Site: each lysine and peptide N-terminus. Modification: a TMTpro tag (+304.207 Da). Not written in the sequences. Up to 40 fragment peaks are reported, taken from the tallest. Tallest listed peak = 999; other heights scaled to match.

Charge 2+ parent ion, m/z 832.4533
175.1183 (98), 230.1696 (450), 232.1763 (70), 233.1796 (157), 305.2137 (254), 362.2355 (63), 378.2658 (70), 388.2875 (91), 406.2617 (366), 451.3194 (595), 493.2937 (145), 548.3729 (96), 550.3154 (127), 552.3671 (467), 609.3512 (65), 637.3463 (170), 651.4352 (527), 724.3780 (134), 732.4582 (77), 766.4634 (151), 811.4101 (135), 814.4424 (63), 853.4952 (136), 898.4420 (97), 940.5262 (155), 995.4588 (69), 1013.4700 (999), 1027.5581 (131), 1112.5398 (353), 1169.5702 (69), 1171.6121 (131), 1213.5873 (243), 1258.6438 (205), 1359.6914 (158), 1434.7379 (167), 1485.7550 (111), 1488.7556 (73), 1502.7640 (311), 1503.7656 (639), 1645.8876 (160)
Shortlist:
  TSGSSSSDVTK	99%
Modifications: only the fixed ones
Chemical formula: C56[13C]14H120N14[15N]4O27
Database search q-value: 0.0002
Protein: Cytospin-B (Specc1, Q5SXY1)
Location: 310-320
Explained peaks: whole tag 305.2137, a1 378.2658, b1 406.2617, y1 451.3194, b2 493.2937, b3 550.3154, y2 552.3671, a4 609.3512, b4 637.3463, y3 651.4352, b5 724.3780, y4 766.4634, b6 811.4101, y5 853.4952, b7 898.4420, y6 940.5262, b8-H2O 995.4588, b8 1013.4700, y7 1027.5581, b9 1112.5398, y9 1171.6121, b10 1213.5873, y10 1258.6438

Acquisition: The sample comes from Mus musculus. Sample conditions: strain: C57BL/6J; genotype: wild type; mixed in run: ages 6, 15, 24 and 30 months. The digesting enzyme was trypsin. Measurements were performed with Orbitrap Fusion Lumos as the instrument.